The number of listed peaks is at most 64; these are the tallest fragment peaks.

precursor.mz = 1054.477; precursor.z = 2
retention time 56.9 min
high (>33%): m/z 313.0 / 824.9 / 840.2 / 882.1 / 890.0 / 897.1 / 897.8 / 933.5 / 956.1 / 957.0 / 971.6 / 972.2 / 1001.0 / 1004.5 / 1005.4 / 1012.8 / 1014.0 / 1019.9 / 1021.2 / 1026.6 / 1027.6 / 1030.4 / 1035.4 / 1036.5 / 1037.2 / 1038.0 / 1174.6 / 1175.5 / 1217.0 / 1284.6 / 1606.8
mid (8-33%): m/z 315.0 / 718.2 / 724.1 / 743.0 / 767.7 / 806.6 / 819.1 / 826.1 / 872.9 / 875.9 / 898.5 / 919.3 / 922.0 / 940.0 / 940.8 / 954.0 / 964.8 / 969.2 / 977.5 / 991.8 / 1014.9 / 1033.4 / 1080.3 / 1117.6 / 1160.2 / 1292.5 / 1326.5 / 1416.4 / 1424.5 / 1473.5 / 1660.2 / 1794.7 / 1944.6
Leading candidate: GNWGSSTDEGLAQETDEALK
How sure: 0.90
Modified residues: none
Monoisotopic mass: 2106.9342 Da
Matched intensity: 15%
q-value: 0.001
Neutral mass: 2106.939 Da
Order not fixed by the main ion series: G1-N2, G4-S5, S6-E9, Q13-K20
Ions assigned: 933.5 [y8], 1004.5 [y9], 1117.6 [y10], 1174.6 [y11], 1606.8 [y15], 875.9 [y17^2], 969.2 [y18^2], 1005.4 [y9+i]

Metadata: For digestion, trypsin was used. Spectra were acquired by CID fragmentation. Low-resolution MS/MS; allow 0.5 m/z on fragment masses.